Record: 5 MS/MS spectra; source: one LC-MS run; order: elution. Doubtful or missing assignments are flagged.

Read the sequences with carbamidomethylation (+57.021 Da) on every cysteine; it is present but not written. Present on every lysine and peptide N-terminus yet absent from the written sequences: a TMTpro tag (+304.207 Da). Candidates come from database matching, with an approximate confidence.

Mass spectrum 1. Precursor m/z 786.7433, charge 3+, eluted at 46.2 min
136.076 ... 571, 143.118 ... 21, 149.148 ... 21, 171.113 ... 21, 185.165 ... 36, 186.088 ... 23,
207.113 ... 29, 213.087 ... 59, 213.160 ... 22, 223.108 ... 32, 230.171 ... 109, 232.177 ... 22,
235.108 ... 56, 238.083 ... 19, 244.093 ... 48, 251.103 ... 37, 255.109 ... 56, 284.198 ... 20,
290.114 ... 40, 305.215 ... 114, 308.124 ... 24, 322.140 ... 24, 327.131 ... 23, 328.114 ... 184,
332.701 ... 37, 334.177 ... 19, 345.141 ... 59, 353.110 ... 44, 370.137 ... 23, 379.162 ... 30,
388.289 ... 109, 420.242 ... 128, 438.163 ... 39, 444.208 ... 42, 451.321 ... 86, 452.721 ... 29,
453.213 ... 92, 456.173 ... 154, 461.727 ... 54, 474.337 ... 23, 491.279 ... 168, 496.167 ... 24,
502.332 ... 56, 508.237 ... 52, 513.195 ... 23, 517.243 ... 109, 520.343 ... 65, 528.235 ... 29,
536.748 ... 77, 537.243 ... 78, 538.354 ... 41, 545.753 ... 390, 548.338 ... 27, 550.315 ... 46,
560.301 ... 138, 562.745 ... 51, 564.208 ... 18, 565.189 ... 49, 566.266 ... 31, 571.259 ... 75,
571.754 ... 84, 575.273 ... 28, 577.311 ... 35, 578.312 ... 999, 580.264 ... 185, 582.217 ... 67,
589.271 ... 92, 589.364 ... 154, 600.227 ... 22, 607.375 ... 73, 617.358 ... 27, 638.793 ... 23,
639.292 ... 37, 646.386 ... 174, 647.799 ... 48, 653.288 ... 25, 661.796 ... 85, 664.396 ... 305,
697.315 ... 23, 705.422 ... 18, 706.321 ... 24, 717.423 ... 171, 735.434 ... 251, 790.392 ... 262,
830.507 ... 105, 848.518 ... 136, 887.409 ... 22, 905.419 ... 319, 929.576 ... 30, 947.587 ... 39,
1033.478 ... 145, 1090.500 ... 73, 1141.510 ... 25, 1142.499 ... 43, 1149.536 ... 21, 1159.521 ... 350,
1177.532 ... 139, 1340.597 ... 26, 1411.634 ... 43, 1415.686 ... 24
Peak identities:
b3: 578.312
imm. Y: 136.076
b9-H2O: 1159.521
b6: 905.419
y4: 664.396
b5: 790.392
y5: 735.434
PDD internal: 328.114
y4-H2O: 646.386
y5-H2O: 717.423
b2: 491.279
PDDQ internal: 456.173
y3-H2O: 589.364
b7: 1033.478
b9: 1177.532
b3-H2O: 560.301
y6: 848.518
b1: 420.242
intact tag: 305.215
y6-H2O: 830.507
y1: 451.321
y3: 607.375
b8: 1090.500
y2-H2O: 520.343
PD internal: 213.087
YA internal: 235.108
DQ internal: 244.093
a3: 550.315
b11: 1411.634
y2: 538.354
GSY-H2O internal: 290.114
y7: 947.587
y4++: 332.701
SY internal: 251.103
VI-CO internal: 185.165
SY-CO internal: 223.108
y7-H2O: 929.576
GSYA internal: 379.162
YA-CO internal: 207.113
b10: 1340.597
GSY internal: 308.124
SYA internal: 322.140
PDDQG internal: 513.195
QG internal: 186.088
PDDQGS internal: 600.227
VI internal: 213.160
b6-H2O: 887.409
a9: 1149.536
AV internal: 171.113
AV-CO internal: 143.118
AVI internal: 284.198
YAV internal: 334.177
What it could be:
- DASPDDQGSYAVIAGS(-h2o)SK, probability 45%
- DASPDDQGSYAVIAGSS(-h2o)K, probability 45%
Taxon: Mus musculus

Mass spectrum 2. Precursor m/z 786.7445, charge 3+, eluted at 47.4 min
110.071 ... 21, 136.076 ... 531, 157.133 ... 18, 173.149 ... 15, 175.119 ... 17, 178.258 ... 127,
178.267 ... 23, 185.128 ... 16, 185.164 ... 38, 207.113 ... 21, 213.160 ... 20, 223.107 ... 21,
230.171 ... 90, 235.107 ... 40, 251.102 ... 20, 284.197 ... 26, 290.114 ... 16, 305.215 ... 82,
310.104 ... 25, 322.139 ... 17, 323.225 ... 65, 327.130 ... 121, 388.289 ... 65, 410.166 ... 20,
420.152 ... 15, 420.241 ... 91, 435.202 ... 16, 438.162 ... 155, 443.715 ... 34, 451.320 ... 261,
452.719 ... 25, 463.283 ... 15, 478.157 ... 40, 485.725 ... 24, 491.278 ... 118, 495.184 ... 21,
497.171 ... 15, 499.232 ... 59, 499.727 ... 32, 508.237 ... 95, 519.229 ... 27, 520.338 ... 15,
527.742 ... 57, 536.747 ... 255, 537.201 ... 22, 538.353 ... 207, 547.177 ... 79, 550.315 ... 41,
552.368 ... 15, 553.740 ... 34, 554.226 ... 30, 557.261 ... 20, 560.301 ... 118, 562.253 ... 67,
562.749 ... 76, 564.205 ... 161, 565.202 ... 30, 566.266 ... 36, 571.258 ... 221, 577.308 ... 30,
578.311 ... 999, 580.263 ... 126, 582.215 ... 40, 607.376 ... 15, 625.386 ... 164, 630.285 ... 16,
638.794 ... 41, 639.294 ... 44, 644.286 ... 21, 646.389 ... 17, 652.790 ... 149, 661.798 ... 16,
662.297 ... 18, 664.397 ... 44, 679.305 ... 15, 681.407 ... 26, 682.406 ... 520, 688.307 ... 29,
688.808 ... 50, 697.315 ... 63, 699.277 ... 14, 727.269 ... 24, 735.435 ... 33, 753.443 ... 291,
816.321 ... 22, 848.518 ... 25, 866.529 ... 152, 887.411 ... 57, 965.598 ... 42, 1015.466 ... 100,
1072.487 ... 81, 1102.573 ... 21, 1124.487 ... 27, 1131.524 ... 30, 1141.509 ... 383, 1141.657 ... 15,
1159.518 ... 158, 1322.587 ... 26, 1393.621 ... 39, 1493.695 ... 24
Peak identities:
b3: 578.311
imm. Y: 136.076
y4: 682.406
b9-H2O: 1141.509
y5: 753.443
y1: 451.320
y2: 538.353
y3: 625.386
b9: 1159.518
PD(-h2o)DQ internal: 438.162
y6: 866.529
b2: 491.278
b3-H2O: 560.301
b7: 1015.466
b1: 420.241
intact tag: 305.215
b8: 1072.487
b6: 887.411
y4-H2O: 664.397
y7: 965.598
a3: 550.315
YA internal: 235.107
PD(-h2o)DQGS internal: 582.215
b11: 1393.621
VI-CO internal: 185.164
y5-H2O: 735.435
a9: 1131.524
AVI internal: 284.197
b10: 1322.587
PD(-h2o)D internal: 310.104
y6-H2O: 848.518
SY-CO internal: 223.107
YA-CO internal: 207.113
PD(-h2o)DQG internal: 495.184
SY internal: 251.102
VI internal: 213.160
IA-CO internal: 157.133
SYA internal: 322.139
IA internal: 185.128
y2-H2O: 520.338
a2: 463.283
y3-H2O: 607.376
What it could be:
- DASPD(-h2o)DQGSYAVIAGSSK, probability 45%
- DASPDD(-h2o)QGSYAVIAGSSK, probability 45%
Taxon: Mus musculus

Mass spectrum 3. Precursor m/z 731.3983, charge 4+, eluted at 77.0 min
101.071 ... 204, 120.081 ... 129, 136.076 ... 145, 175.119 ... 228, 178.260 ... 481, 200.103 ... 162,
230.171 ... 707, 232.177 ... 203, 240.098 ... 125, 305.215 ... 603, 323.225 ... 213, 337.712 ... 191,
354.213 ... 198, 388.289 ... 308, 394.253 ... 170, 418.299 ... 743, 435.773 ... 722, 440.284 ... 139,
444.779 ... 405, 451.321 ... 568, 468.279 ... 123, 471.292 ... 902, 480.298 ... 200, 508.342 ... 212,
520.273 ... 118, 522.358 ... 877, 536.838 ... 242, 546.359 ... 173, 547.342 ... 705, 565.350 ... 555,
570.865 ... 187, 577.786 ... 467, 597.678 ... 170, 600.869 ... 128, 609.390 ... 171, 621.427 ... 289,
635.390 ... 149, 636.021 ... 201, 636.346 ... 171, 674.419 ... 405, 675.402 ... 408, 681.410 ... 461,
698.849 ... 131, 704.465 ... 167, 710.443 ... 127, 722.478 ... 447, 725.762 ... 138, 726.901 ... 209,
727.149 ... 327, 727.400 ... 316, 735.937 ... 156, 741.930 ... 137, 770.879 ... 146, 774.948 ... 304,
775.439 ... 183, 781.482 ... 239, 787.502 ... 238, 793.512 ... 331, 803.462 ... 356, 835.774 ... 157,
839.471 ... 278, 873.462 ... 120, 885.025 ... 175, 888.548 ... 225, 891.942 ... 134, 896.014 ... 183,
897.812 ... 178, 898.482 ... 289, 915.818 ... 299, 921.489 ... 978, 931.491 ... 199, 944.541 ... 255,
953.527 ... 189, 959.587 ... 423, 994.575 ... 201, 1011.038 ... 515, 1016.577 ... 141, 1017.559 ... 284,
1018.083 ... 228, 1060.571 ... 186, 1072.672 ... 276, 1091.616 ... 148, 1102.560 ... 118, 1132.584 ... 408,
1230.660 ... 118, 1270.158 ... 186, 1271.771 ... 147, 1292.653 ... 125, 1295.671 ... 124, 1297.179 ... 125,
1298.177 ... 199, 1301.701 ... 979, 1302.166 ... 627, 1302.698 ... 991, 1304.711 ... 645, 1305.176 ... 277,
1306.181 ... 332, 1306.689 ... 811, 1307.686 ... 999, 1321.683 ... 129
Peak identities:
b1: 418.299
b2: 547.342
intact tag: 305.215
y1: 451.321
y12++: 1011.038
b3: 675.402
b7: 1132.584
b4: 803.462
precursor-NH3++++: 727.149
precursor-NH3++++ M+1: 727.400
b6: 1017.559
y9++: 839.471
precursor-H2O++++: 726.901
imm. Q: 101.071
y11+++: 636.021
y11++: 953.527
y4++: 570.865
y13++: 1060.571
y10++: 896.014
y10+++: 597.678
y16+++: 835.774
y5++: 635.390
What it could be:
- LEQQVDDLEGSLEQEKK plus a sodium ion in place of a proton (+21.982 Da), site not determined, probability 90%

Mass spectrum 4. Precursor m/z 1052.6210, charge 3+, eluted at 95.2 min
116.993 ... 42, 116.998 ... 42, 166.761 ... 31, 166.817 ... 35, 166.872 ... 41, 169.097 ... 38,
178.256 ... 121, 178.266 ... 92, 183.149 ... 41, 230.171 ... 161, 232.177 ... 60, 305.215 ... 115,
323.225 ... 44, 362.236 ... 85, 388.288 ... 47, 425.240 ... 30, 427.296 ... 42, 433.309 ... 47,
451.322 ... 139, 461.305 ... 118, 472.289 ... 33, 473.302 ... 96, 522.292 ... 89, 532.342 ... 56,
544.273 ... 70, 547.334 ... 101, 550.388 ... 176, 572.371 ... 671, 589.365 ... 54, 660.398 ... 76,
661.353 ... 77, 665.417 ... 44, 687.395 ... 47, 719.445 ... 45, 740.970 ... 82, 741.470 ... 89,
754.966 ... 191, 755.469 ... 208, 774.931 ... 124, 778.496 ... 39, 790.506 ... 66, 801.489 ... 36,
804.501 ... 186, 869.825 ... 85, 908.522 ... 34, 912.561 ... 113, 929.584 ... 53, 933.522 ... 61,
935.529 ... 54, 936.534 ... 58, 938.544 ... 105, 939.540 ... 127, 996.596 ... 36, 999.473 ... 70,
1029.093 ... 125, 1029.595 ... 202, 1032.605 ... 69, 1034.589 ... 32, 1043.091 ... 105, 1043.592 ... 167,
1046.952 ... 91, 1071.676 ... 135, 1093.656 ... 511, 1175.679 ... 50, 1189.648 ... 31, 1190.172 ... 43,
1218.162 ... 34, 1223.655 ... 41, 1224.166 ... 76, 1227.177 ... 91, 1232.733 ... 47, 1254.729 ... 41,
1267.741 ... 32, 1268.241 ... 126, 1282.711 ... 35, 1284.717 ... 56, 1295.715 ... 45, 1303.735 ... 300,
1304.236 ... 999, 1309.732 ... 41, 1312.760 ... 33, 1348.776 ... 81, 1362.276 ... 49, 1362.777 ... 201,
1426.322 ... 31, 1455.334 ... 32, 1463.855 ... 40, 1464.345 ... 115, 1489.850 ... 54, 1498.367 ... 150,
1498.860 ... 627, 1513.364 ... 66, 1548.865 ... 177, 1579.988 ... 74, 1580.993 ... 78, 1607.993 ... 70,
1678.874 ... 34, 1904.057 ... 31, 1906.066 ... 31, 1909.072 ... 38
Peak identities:
y23-NH3++: 1304.236
b24++: 1303.735
b6-H2O: 755.469
b13++: 754.966
b14++: 804.501
y12: 1548.865
y2: 550.388
b19++ M+1: 1043.592
y1: 451.322
y7: 1071.676
y12++: 774.931
b2: 461.305
intact tag: 305.215
b7-NH3: 912.561
b19++: 1043.091
precursor-NH3+++: 1046.952
PPVLD internal: 522.292
b1: 362.236
a14 M+1: 1580.993
b5: 660.398
a14: 1579.988
b14: 1607.993
b3: 532.342
b4: 589.365
b7: 929.584
a2: 433.309
b12++: 719.445
y3: 665.417
y9: 1309.732
y4: 778.496
y23++: 1312.760
b19-NH3++: 1034.589
y16: 1904.057
PVLD internal: 425.240
What it could be:
- GVAGALRPLLQGAVPAASEPPVLDVK, carrying a sodium ion in place of a proton (+21.982 Da) at an undetermined site, probability 90%
Taxon: Mus musculus

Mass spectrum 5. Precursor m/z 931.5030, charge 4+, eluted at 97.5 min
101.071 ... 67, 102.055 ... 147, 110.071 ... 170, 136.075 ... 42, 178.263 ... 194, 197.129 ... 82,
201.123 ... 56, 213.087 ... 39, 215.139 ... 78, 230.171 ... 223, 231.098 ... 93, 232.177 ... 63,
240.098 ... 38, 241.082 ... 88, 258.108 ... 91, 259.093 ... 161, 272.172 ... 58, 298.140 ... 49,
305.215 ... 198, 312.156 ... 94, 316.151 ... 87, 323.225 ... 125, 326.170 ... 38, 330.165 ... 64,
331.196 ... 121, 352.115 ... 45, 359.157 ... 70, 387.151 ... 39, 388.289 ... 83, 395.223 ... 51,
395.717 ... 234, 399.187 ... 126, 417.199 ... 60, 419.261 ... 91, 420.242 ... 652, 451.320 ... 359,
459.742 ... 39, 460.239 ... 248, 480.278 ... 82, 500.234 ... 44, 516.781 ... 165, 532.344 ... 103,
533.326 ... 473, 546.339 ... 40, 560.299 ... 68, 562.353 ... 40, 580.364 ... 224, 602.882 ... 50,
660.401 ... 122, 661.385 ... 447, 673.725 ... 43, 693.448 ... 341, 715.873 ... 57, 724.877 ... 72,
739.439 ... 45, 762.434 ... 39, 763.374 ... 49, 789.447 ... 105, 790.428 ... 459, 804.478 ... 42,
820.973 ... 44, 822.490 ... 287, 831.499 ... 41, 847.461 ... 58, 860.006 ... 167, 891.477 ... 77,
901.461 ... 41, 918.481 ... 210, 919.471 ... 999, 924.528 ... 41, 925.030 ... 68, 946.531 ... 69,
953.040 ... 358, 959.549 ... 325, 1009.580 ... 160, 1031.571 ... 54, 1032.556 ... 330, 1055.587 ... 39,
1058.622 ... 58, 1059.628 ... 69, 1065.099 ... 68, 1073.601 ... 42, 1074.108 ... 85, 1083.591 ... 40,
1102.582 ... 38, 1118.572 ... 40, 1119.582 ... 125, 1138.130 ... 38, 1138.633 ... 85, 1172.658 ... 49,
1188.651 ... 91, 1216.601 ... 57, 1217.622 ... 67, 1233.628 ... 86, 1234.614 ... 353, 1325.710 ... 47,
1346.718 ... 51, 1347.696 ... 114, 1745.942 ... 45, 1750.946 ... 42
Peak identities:
b5: 919.471
b1: 420.242
b2: 533.326
b4: 790.428
b3: 661.385
y1: 451.320
y12++: 953.040
b8: 1234.614
y3: 693.448
b6: 1032.556
y5: 959.549
y4: 822.490
y2: 580.364
intact tag: 305.215
imm. H: 110.071
y10++: 860.006
EE internal: 259.093
y13++: 1009.580
imm. E: 102.055
b7: 1119.582
b9: 1347.696
EIS-H2O internal: 312.156
TE internal: 231.098
QE internal: 258.108
y16++: 1188.651
EE-H2O internal: 241.082
ISD internal: 316.151
y15++ M+1: 1138.633
y14++ M+1: 1074.108
LT-H2O internal: 197.129
y5++: 480.278
LT internal: 215.139
a5: 891.477
TEQ internal: 359.157
y6 M+1: 1059.628
y11++ M+1: 925.030
y14-NH3++: 1065.099
imm. Q: 101.071
EIS internal: 330.165
SDLT internal: 417.199
y6: 1058.622
b8-H2O: 1216.601
IS internal: 201.123
y7: 1172.658
ISD-H2O internal: 298.140
LQEE internal: 500.234
y14++: 1073.601
y4-H2O: 804.478
y9++: 831.499
y11++: 924.528
b5-H2O: 901.461
y2-H2O: 562.353
TE-H2O internal: 213.087
a4: 762.434
QEE internal: 387.151
QE-H2O internal: 240.098
y15++: 1138.130
What it could be:
- N(deam)LQEEISDLTEQLGEGGKNVHELEK, probability 98%
Explained intensity: 71% | Taxon: Mus musculus

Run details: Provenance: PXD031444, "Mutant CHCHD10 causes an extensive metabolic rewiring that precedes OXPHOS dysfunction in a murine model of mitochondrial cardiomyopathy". Sample organism: Mus musculus. The sample: material: heart. enzyme=trypsin. For these measurements the instrument was Orbitrap Fusion Lumos and fragmentation was done by HCD.